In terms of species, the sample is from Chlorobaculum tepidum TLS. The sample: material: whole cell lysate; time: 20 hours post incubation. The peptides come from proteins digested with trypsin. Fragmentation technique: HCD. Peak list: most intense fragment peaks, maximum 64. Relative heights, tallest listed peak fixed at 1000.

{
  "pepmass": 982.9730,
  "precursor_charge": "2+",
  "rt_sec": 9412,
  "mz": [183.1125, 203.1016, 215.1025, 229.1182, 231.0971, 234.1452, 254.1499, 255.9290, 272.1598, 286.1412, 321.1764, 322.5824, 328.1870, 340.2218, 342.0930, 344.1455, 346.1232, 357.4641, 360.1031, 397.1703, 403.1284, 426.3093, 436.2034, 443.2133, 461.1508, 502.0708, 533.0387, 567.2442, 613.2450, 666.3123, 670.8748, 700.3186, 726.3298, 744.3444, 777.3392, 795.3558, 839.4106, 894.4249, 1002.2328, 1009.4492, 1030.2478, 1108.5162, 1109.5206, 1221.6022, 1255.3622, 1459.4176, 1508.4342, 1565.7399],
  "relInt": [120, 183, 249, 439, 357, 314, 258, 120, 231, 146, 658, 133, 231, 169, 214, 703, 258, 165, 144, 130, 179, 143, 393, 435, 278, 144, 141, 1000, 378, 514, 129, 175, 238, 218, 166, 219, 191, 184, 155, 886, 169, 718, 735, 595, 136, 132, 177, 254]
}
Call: GLTEDDLLVDVEVMDSSK
Match confidence: 99%
Alternatives: nothing close
PTMs: none
Formula: C82H137N19O34S
Matched intensity: 80%
Bond coverage: 11 of 17
Protein match: DsrF protein (dsrF, Q8KE36)
Residues: 93-110
Taxon: Chlorobaculum tepidum
Neutral mass: 1963.931 Da
Peak assignments: 203.10 int. TE-CO, 215.10 int. VD, 229.12 int. DL, 231.10 int. TE, 234.15 y2, 254.15 b3-H2O, 272.16 b3, 321.18 y3, 328.19 int. LVD, 342.09 int. EDD-H2O, 344.15 int. DDL, 346.12 int. TED, 360.10 int. EDD, 436.20 y4, 443.21 int. VDVE, 461.15 int. TEDD, 567.24 y5, 613.25 b6-H2O, 666.31 y6, 726.33 b7-H2O, 744.34 b7, 777.34 y7-H2O, 795.36 y7, 839.41 b8-H2O, 894.42 y8, 1009.45 y9, 1108.52 y10, 1109.52 y10 13C, 1221.60 y11